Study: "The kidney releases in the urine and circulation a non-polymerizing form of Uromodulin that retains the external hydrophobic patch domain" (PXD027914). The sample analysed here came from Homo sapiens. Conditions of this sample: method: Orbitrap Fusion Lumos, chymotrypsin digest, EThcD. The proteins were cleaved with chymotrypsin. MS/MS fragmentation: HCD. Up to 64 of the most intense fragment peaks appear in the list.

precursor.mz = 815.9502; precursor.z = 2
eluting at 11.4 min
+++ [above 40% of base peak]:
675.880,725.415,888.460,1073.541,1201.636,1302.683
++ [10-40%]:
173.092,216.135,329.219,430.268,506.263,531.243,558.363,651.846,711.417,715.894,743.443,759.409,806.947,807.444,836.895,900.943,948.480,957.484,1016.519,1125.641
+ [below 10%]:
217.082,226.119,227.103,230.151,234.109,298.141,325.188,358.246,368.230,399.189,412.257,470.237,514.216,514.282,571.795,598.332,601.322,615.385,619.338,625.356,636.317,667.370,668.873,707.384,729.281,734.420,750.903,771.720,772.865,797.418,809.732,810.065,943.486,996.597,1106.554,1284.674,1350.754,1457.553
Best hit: ISKTKGQPREPQVY [confident]
Mods: none
Formula: C72H119N21O22
Precursor mass error: +1.2 ppm
Explained intensity: 72%
Backbone bonds with an ion: 11 of 13
Order taken from the database: P8-R9, P11-Q12
Peak annotations: {"216.135": "internal SK", "226.119": "internal QP", "227.103": "internal EP", "230.151": "internal KT", "325.188": "internal PQV", "329.219": "b3", "358.246": "internal KTK", "412.257": "b4-H2O", "430.268": "b4", "506.263": "y4", "558.363": "b5", "601.322": "y10^2+", "615.385": "b6", "651.846": "y11^2+", "667.370": "b12-NH3^2+", "675.880": "b12^2+", "707.384": "y12-NH3^2+", "715.894": "y12^2+", "725.415": "b13^2+", "743.443": "b7", "750.903": "y13-NH3^2+", "759.409": "y13^2+", "806.947": "precursor-H2O^2+", "807.444": "precursor-NH3^2+", "888.460": "y7", "996.597": "b9", "1016.519": "y8", "1073.541": "y9", "1125.641": "b10", "1201.636": "y10", "1284.674": "y11-H2O", "1302.683": "y11", "1350.754": "b12"}